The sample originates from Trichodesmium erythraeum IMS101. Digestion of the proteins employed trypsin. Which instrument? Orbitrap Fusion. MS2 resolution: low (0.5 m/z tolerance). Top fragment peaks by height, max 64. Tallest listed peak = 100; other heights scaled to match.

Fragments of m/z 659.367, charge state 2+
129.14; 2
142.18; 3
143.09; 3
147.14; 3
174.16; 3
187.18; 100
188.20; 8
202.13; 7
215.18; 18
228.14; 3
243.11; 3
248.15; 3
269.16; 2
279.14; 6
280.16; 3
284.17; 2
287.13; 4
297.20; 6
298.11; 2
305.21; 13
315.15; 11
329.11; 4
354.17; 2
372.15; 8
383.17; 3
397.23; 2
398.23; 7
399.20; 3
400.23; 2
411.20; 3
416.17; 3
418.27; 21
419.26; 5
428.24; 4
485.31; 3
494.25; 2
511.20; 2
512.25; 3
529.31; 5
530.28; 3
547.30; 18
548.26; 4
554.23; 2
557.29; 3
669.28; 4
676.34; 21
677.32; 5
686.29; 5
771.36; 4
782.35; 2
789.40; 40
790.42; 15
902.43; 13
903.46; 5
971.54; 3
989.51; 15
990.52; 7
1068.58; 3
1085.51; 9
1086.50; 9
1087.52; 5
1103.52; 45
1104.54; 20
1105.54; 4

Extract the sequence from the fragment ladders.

Neutral mass 1316.719 Da (precursor m/z 659.367, 2+).

From the C-terminus, the y series, with water plus one proton (19.018) as its origin:
y1 147.14: +128.12 = K/Q
y2 248.15: +101.01 = T
y3 305.21: +57.06 = G
y4 418.27: +113.06 = L/I
y5 547.30: +129.03 = E
y6 676.34: +129.04 = E
y7 789.40: +113.06 = L/I
y8 902.43: +113.03 = L/I
y9 989.51: +87.08 = S
y10 1103.52: +114.01 = N
End of the y ladder to MH+: 214.21 = a gap that may be D + V, or L/I + T (this step gives no order)

Stepping through the b ions from the N-terminus, beginning from a proton (1.007):
b2 215.18: +214.17 = a gap that may be D + V, or L/I + T (this step gives no order)
b3 329.11: +113.93 = N
b4 416.17: +87.06 = S

Result: <gap 214.17>NSLLEELGT(K/Q), incomplete where a mass is shown. I and L are not distinguished.

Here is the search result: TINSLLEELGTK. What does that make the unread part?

214.17 = TI (calculated 214.132)
Peptide mass: 1316.719 Da (calculated).

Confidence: secure
Assigned peaks:
y_1	147.14
y_2	248.15
y_3	305.21
y_4	418.27
y_5	547.30
y_6	676.34
y_7	789.40
y_8	902.43
y_9	989.51
y_10	1103.52
b_2	215.18
b_3	329.11
b_4	416.17
y_1-H2O	129.14
y_3-H2O	287.13
y_9-H2O	971.54
y_10-H2O	1085.51
y_10-NH3	1086.50
b_4-H2O	398.23
b_5-H2O	511.20
b_5-NH3	512.25
a_2	187.18
y_4 isotope	419.26
y_5 isotope	548.26
y_6 isotope	677.32
y_7 isotope	790.42
y_8 isotope	903.46
y_9 isotope	990.52
y_10-NH3 isotope	1087.52
y_10 isotope	1104.54